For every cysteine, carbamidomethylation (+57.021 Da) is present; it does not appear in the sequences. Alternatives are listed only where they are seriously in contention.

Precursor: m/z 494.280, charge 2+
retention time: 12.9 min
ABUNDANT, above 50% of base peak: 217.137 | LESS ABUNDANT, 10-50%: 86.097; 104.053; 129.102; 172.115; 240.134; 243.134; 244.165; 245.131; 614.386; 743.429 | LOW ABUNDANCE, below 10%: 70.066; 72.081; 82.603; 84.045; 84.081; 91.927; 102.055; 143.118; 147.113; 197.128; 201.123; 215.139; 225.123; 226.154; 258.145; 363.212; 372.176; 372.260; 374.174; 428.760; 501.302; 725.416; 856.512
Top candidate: MIEIEKPK
Confidence: almost certain, 99%
Modifications: none; Calculated mass: 986.5471 Da; Bonds covered: 7 of 7; Neutral mass: 986.545 Da; Order taken from the database: none
Matched peaks: 70.066 [imm P], 84.045 [imm E-18], 84.081 [imm K-17], 86.097 [imm L/I], 102.055 [imm E], 104.053 [imm M], 129.102 [y1-18], 147.113 [y1], 215.139 [int IE-28], 217.137 [a2], 225.123 [int IE-18], 226.154 [y2-18], 240.134 [int EK-18], 243.134 [int IE], 244.165 [y2], 245.131 [b2], 258.145 [int EK], 363.212 [y6-18^2+], 372.176 [int EIE], 372.260 [y3], 374.174 [b3], 428.760 [y7^2+], 501.302 [y4], 614.386 [y5], 725.416 [y6-18], 743.429 [y6], 856.512 [y7]

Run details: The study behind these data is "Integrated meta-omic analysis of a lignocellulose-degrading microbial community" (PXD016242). The sample: organism: SEM1b microbial consortium (Ruminiclostridium thermocellum, Coprothermobacter proteolyticus, Methanothermobacter thermautotrophicus and others); material: cells from culture; medium: spruce cellulose medium; time: 13 h. For digestion, trypsin was used. MS instrument: Q Exactive | fragmentation: HCD.